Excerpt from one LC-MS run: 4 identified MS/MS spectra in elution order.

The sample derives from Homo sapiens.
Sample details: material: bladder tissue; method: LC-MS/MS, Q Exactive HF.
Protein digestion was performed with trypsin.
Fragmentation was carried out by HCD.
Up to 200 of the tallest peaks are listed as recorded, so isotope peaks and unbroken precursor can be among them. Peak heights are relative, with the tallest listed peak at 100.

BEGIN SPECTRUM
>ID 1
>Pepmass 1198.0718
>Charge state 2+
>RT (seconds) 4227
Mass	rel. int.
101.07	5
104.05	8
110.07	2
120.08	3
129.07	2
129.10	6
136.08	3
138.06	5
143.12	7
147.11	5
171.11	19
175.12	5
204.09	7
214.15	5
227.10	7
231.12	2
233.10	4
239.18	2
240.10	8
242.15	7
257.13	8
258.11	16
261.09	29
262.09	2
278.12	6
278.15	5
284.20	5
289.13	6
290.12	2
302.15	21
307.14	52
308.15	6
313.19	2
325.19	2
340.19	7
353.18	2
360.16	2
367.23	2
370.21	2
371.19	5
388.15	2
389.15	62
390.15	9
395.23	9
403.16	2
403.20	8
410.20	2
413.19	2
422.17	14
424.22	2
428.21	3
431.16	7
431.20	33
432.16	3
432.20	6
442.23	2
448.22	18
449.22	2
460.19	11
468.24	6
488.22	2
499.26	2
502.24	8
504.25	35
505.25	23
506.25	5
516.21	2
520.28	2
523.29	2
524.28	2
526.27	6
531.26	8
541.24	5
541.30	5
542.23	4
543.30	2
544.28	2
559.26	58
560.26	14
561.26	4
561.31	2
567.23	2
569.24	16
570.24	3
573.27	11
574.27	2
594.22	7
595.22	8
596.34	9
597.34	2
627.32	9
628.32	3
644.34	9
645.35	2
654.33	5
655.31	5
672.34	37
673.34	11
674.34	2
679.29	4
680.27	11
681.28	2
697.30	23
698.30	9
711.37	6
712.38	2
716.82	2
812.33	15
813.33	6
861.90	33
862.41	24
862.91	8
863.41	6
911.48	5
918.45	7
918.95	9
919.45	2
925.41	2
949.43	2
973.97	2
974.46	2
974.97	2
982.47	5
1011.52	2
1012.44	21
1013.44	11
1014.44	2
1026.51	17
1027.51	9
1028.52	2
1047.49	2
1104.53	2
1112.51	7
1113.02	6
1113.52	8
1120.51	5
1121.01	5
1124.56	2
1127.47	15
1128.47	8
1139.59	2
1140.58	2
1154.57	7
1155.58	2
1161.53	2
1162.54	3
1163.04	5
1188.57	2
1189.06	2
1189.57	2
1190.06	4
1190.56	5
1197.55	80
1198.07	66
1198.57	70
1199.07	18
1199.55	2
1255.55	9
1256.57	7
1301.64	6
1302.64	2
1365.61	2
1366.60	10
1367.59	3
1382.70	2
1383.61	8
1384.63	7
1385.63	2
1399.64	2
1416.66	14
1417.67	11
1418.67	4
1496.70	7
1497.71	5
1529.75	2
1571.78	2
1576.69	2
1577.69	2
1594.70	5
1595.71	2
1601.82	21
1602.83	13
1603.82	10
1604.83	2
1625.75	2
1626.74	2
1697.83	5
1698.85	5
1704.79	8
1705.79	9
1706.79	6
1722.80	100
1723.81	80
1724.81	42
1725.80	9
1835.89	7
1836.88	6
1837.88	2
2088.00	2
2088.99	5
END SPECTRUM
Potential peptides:
#1 AVMEQIPEIQKDSLDQFDC[Carbamidomethyl]K picked at isotope +1 (prob. 0.90)
Organism: Homo sapiens
Measured neutral mass: 2394.129 Da (M+1 peak)
Peaks accounted for:
Q immonium	101.07
M immonium	104.05
F immonium	120.08
y1-H2O	129.10
a2	143.12
y1	147.11
b2	171.11
internal QI-CO	214.15
internal PE	227.10
internal VM	231.12
internal ME-CO	233.10
internal EQ-H2O	240.10
internal QI	242.15
internal EQ	258.11
internal ME	261.09
internal ME 13C	262.09
y2-H2O	289.13
y2-NH3	290.12
b3	302.15
y2	307.14
y2 13C	308.15
internal IPE	340.19
internal EQI-H2O	353.18
internal VME	360.16
internal EQI	371.19
internal MEQ	389.15
internal MEQ 13C	390.15
a4	403.20
b4-H2O	413.19
y3	422.17
b4	431.20
b4 13C	432.20
internal EQIP	468.24
internal VMEQ	488.22
internal MEQI	502.24
internal LDQF	504.25
internal LDQF 13C	505.25
internal LDQF 13C2	506.25
a5	531.26
b5-H2O	541.24
b5-NH3	542.23
b5	559.26
b5 13C	560.26
b5 13C2	561.26
y4	569.24
y4 13C	570.24
internal PEIQK	596.34
internal PEIQK 13C	597.34
a6	644.34
a6 13C	645.35
b6-H2O	654.33
b6-NH3	655.31
b6	672.34
b6 13C	673.34
b6 13C2	674.34
y5-H2O	679.29
y5-NH3	680.27
y5	697.30
y5 13C	698.30
internal PEIQKD	711.37
internal PEIQKD 13C	712.38
y6	812.33
y6 13C	813.33
y14²⁺	861.90
y14²⁺ 13C	862.41
y14²⁺ 13C2	862.91
y14²⁺ 13C3	863.41
y15²⁺	918.45
y15²⁺ 13C	918.95
y15²⁺ 13C2	919.45
y7	925.41
y16-NH3²⁺	973.97
y16²⁺	982.47
b9	1011.52
y8	1012.44
y8 13C	1013.44
y8 13C2	1014.44
y18²⁺	1112.51
y18²⁺ 13C	1113.02
y18²⁺ 13C2	1113.52
y9	1127.47
y9 13C	1128.47
precursor-H2O²⁺	1188.57
precursor-H2O²⁺ 13C	1189.06
precursor-H2O²⁺ 13C2	1189.57
precursor-H2O²⁺ 13C3	1190.06
y10	1255.55
y10 13C	1256.57
y11-H2O	1365.61
y11-NH3	1366.60
y11-NH3 13C	1367.59
b12	1382.70
y11	1383.61
y12	1496.70
y12 13C	1497.71
y13	1625.75
b15	1697.83
b15 13C	1698.85
y14-H2O	1704.79
y14-NH3	1705.79
y14-NH3 13C	1706.79
y14	1722.80
y14 13C	1723.81
y14 13C2	1724.81
y14 13C3	1725.80
y15	1835.89
y15 13C	1836.88
y15 13C2	1837.88
b18	2088.00
b18 13C	2088.99

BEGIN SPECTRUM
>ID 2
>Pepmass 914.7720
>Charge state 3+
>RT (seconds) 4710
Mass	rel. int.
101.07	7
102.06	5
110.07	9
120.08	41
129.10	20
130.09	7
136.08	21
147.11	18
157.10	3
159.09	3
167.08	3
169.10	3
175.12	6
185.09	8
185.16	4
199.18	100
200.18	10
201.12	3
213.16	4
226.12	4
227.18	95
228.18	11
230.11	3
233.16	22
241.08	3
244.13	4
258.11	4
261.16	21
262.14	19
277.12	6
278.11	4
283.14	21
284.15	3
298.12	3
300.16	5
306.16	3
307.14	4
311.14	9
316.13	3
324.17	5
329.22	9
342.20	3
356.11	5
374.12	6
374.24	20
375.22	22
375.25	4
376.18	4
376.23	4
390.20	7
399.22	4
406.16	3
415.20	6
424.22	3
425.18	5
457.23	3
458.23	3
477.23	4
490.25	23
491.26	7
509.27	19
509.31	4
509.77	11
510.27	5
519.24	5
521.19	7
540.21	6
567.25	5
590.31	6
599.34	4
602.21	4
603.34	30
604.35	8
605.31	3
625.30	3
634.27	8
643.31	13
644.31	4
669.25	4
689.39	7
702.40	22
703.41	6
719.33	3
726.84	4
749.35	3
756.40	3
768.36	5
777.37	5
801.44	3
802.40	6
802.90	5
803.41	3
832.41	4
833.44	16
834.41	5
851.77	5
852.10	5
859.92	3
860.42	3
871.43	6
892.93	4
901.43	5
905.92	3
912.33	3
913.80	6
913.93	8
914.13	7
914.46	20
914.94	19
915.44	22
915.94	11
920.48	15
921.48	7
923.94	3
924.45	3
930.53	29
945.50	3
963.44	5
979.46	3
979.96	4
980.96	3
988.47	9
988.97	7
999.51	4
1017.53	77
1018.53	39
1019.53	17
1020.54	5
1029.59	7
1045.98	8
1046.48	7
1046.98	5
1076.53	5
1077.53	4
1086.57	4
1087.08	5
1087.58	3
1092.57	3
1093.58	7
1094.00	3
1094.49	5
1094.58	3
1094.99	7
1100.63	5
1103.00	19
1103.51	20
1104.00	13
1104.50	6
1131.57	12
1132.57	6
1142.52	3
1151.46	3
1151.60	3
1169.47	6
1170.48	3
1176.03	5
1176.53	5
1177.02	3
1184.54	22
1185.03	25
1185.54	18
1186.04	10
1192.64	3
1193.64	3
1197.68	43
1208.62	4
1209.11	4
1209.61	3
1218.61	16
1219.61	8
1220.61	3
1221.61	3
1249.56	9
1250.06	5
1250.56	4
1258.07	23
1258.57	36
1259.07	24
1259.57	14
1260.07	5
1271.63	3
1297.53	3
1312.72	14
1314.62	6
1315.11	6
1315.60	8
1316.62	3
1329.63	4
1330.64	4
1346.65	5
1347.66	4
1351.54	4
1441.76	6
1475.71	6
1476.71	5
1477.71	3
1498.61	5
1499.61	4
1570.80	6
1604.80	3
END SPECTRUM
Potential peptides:
#1 ILFYNDEQDKEQSNPSMVLDIDK picked at isotope +1 (prob. 0.90)
Organism: Homo sapiens
Measured neutral mass: 2741.294 Da (M+1 peak)
Peaks accounted for:
Q immonium	101.07
E immonium	102.06
F immonium	120.08
y1-H2O	129.10
y1-NH3	130.09
Y immonium	136.08
y1	147.11
internal PS-CO	157.10
internal PS-H2O	167.08
internal PS	185.09
internal VL-CO	185.16
a2	199.18
a2 13C	200.18
internal VL	213.16
b2	227.18
b2 13C	228.18
internal EQ-CO	230.11
internal LF-CO	233.16
y2-H2O	244.13
internal EQ	258.11
internal LF	261.16
y2	262.14
internal YN	278.11
internal FY-CO	283.14
internal FY-CO 13C	284.15
internal PSM-H2O	298.12
internal FY	311.14
internal PSM	316.13
internal LDI	342.20
b3	374.24
y3	375.22
b3 13C	375.25
y3 13C	376.23
internal PSMV	415.20
internal LFY	424.22
internal FYN	425.18
internal LDID	457.23
y4	490.25
y4 13C	491.26
y9²⁺	509.27
y9²⁺ 13C	509.77
y9²⁺ 13C2	510.27
internal FYND	540.21
y5	603.34
internal PSMVLD	643.31
internal PSMVLD 13C	644.31
y6	702.40
y6 13C	703.41
b6-NH3	749.35
y14²⁺	802.40
y14²⁺ 13C	802.90
y14²⁺ 13C2	803.41
y7	833.44
y15²⁺	859.92
y15²⁺ 13C	860.42
y8	920.48
y8 13C	921.48
y16²⁺	923.94
y16²⁺ 13C	924.45
y17-H2O²⁺	979.46
y17-H2O²⁺ 13C	979.96
y17²⁺	988.47
y17²⁺ 13C	988.97
y9-H2O	999.51
y9	1017.53
y9 13C	1018.53
y9 13C2	1019.53
y9 13C3	1020.54
y18²⁺	1045.98
y18²⁺ 13C	1046.48
y18²⁺ 13C2	1046.98
y19-H2O²⁺	1094.00
y19-NH3²⁺	1094.49
y19-NH3²⁺ 13C	1094.99
y19²⁺	1103.00
y19²⁺ 13C	1103.51
y19²⁺ 13C2	1104.00
y19²⁺ 13C3	1104.50
y10	1131.57
y10 13C	1132.57
y20-NH3²⁺	1176.03
y20-NH3²⁺ 13C	1176.53
y20-NH3²⁺ 13C2	1177.02
y20²⁺	1184.54
y20²⁺ 13C	1185.03
y20²⁺ 13C2	1185.54
y20²⁺ 13C3	1186.04
y11	1218.61
y11 13C	1219.61
y11 13C2	1220.61
y11 13C3	1221.61
y21²⁺	1258.07
y21²⁺ 13C	1258.57
y21²⁺ 13C2	1259.07
y21²⁺ 13C3	1259.57
y22²⁺	1314.62
y22²⁺ 13C	1315.11
y22²⁺ 13C2	1315.60
y12-NH3	1329.63
y12-NH3 13C	1330.64
y12	1346.65
y12 13C	1347.66
y13	1475.71
y13 13C	1476.71
y13 13C2	1477.71

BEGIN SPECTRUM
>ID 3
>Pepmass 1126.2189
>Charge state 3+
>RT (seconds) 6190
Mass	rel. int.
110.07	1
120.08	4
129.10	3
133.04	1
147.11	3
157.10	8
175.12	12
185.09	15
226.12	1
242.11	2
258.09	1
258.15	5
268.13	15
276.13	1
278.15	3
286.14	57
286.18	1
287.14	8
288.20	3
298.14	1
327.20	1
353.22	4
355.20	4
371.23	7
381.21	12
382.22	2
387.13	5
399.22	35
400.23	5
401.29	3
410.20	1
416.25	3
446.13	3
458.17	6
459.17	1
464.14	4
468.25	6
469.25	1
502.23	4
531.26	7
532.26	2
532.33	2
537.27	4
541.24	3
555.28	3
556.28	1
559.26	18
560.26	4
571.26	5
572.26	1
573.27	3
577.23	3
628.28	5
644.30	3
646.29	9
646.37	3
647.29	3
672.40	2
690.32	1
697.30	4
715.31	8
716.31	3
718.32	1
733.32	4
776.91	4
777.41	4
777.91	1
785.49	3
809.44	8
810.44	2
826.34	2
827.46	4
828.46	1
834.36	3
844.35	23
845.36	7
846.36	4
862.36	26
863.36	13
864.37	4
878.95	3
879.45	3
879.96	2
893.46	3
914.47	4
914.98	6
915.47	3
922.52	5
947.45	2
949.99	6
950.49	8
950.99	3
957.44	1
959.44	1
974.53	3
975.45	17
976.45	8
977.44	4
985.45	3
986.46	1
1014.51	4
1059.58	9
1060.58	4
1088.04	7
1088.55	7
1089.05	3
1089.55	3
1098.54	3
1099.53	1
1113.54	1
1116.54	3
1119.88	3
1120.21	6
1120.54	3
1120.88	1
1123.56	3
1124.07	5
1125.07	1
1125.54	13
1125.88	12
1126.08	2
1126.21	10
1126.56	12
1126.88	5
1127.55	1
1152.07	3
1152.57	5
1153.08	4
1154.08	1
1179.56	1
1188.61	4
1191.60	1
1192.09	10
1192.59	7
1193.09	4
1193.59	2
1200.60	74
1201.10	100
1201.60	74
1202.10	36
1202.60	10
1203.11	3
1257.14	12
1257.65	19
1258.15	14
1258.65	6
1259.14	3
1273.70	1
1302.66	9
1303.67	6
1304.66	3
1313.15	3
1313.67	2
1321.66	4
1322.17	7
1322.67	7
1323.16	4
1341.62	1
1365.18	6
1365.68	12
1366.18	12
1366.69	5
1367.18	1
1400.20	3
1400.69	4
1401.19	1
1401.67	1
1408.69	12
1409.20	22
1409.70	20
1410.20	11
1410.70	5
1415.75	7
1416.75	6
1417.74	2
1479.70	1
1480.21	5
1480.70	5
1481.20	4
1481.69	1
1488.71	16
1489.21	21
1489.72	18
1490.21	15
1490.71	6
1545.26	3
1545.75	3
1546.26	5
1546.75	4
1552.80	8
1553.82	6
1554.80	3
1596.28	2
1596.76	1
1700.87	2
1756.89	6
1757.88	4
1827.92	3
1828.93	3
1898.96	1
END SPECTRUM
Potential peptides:
#1 [Acetyl]-SGTIC[Carbamidomethyl]SSELPGAFEAAGFHLNEHLYNMIIR (prob. 0.90)
Organism: Homo sapiens
Measured neutral mass: 3375.635 Da
Peaks accounted for:
H immonium	110.07
F immonium	120.08
C(cam) immonium	133.04
y1	175.12
internal PGA	226.12
internal GAF	276.13
y2	288.20
y3	401.29
internal C[Carbamidomethyl]SSE	464.14
internal PGAFE	502.23
y4	532.33
internal PGAFEA	573.27
y5	646.37
y12²⁺	776.91
y12²⁺ 13C	777.41
y12²⁺ 13C2	777.91
y6	809.44
y6 13C	810.44
y14²⁺	878.95
y14²⁺ 13C	879.45
y14²⁺ 13C2	879.96
y15²⁺	914.47
y15²⁺ 13C	914.98
y15²⁺ 13C2	915.47
y7	922.52
y16²⁺	949.99
y16²⁺ 13C	950.49
y16²⁺ 13C2	950.99
y17²⁺	1014.51
y8	1059.58
y8 13C	1060.58
y18²⁺	1088.04
y18²⁺ 13C	1088.55
y18²⁺ 13C2	1089.05
y18²⁺ 13C3	1089.55
y19²⁺	1123.56
y19²⁺ 13C	1124.07
precursor³⁺	1126.21
precursor³⁺ 13C	1126.56
y20²⁺	1152.07
y20²⁺ 13C	1152.57
y20²⁺ 13C2	1153.08
y9	1188.61
y21-H2O²⁺	1191.60
y21-NH3²⁺	1192.09
y21-NH3²⁺ 13C	1192.59
y21-NH3²⁺ 13C2	1193.09
y21-NH3²⁺ 13C3	1193.59
y21²⁺	1200.60
y21²⁺ 13C	1201.10
y21²⁺ 13C2	1201.60
y21²⁺ 13C3	1202.10
y22²⁺	1257.14
y22²⁺ 13C	1257.65
y22²⁺ 13C2	1258.15
y22²⁺ 13C3	1258.65
y10	1302.66
y10 13C	1303.67
y23-NH3²⁺	1313.15
y23²⁺	1321.66
y23²⁺ 13C	1322.17
y23²⁺ 13C2	1322.67
y23²⁺ 13C3	1323.16
y24²⁺	1365.18
y24²⁺ 13C	1365.68
y24²⁺ 13C2	1366.18
y24²⁺ 13C3	1366.69
y25²⁺	1408.69
y25²⁺ 13C	1409.20
y25²⁺ 13C2	1409.70
y25²⁺ 13C3	1410.20
y11	1415.75
y11 13C	1416.75
y26-H2O²⁺	1479.70
y26²⁺	1488.71
y26²⁺ 13C	1489.21
y26²⁺ 13C2	1489.72
y26²⁺ 13C3	1490.21
y27²⁺	1545.26
y27²⁺ 13C	1545.75
y27²⁺ 13C2	1546.26
y27²⁺ 13C3	1546.75
y12	1552.80
y12 13C	1553.82
y14	1756.89
y14 13C	1757.88
y15	1827.92
y15 13C	1828.93
y16	1898.96

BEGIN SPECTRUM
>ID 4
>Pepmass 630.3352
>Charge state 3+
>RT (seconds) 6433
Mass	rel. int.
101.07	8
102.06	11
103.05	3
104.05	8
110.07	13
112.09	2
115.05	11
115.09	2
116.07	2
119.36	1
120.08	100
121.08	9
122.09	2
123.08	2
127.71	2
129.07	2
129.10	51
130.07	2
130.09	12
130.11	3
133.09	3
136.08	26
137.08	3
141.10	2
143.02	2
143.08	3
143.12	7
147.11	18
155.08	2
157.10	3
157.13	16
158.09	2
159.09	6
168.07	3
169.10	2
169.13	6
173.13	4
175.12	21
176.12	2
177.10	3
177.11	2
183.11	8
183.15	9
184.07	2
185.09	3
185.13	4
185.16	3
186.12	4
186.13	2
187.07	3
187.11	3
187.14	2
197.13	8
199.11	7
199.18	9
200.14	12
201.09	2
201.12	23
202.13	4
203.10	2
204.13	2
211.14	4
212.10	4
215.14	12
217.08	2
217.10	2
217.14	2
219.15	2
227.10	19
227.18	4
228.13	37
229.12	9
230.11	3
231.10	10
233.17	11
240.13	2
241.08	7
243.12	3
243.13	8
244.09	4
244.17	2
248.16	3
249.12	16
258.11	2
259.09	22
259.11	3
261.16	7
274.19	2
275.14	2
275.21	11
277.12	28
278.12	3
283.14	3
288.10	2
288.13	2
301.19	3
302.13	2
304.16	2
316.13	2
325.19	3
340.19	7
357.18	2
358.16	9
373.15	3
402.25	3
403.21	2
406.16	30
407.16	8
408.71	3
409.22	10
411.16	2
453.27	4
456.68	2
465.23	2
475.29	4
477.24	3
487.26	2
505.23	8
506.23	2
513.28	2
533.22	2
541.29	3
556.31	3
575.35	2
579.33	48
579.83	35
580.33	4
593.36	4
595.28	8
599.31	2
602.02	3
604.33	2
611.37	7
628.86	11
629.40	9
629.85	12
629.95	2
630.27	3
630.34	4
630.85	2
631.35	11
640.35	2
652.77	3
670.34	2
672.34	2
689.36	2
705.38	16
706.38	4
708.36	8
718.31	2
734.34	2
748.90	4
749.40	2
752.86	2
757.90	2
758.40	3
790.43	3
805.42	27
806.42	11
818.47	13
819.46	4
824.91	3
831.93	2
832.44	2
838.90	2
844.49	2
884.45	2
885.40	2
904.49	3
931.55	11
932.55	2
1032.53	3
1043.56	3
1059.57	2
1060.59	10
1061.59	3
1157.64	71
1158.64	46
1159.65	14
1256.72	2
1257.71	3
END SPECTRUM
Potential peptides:
#1 [Carbamyl]-ALFEEVPELLTEAEKK (prob. 0.99)
Organism: Homo sapiens
Measured neutral mass: 1887.984 Da
Peaks accounted for:
E immonium	102.06
b1	115.05
F immonium	120.08
F immonium 13C	121.08
y1-H2O	129.10
y1-NH3	130.09
y1-H2O 13C	130.11
y1	147.11
a2	200.14
b2	228.13
y2	275.21
internal TEA	302.13
internal PEL	340.19
internal EEV	358.16
internal FEE	406.16
internal FEE 13C	407.16
internal PELL	453.27
y4	475.29
internal FEEV	505.23
internal FEEV 13C	506.23
y10²⁺	579.33
y10²⁺ 13C	579.83
y10²⁺ 13C2	580.33
y5	604.33
y6	705.38
y6 13C	706.38
y13-H2O²⁺	748.90
y13-H2O²⁺ 13C	749.40
y13²⁺	757.90
y13²⁺ 13C	758.40
y7	818.47
y8	931.55
y8 13C	932.55
y9-NH3	1043.56
y9	1060.59
y9 13C	1061.59
y10	1157.64
y10 13C	1158.64
y10 13C2	1159.65
y11	1256.72